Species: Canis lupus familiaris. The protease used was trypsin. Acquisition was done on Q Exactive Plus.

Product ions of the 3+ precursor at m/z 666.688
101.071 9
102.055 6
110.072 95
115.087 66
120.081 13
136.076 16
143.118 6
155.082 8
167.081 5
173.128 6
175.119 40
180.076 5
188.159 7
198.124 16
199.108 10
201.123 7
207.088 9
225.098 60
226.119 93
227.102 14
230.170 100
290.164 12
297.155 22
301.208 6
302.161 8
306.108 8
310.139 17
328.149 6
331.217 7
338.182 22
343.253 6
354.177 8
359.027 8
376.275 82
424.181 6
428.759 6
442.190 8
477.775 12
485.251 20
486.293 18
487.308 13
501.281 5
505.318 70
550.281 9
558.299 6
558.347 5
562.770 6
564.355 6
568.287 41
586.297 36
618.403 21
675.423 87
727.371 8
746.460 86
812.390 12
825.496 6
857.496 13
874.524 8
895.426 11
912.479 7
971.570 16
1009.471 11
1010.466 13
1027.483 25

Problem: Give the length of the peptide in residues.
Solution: The peptide is 16 residues long.

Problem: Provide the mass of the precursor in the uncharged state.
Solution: 1997.042 Da. Working: subtract the proton mass 1.00728 from the m/z, then multiply by 3.

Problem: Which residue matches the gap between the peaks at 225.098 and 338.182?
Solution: Measured gap 113.084 versus residue mass 113.084: a match to leucine or isoleucine (L/I).

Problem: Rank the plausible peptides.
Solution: {"HSIFTPETNPQAGLEK[+229.1629]": 0.99}

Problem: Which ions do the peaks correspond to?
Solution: 101.071: imm Q | 102.055: imm E | 110.072: imm H | 120.081: imm F | 173.128: internal SI-CO | 198.124: internal PQ-CO | 199.108: internal TP | 201.123: internal SI | 207.088: b(2)-H2O | 225.098: b(2) | 226.119: internal PQ | 227.102: internal PE | 230.170: whole tag | 297.155: internal PQA | 310.139: internal TPE-H2O | 328.149: internal TPE | 338.182: b(3) | 354.177: internal PQAG | 376.275: y(1) | 428.759: y(6)-H2O 2+ | 442.190: internal PETN | 477.775: y(7)-NH3 2+ | 485.251: b(4) | 486.293: y(7) 2+ | 487.308: y(2)-H2O | 505.318: y(2) | 558.299: a(5) | 562.770: b(10) 2+ | 568.287: b(5)-H2O | 586.297: b(5) | 618.403: y(3) | 675.423: y(4) | 746.460: y(5) | 812.390: b(7) | 857.496: y(6)-NH3 | 874.524: y(6) | 895.426: b(8)-H2O | 971.570: y(7) | 1009.471: b(9)-H2O | 1010.466: b(9)-NH3 | 1027.483: b(9)

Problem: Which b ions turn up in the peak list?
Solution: b2, b3, b4, b5, b7, b9 and b10.

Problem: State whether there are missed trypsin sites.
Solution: None.

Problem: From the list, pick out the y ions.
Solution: y1, y2, y3, y4, y5, y6 and y7.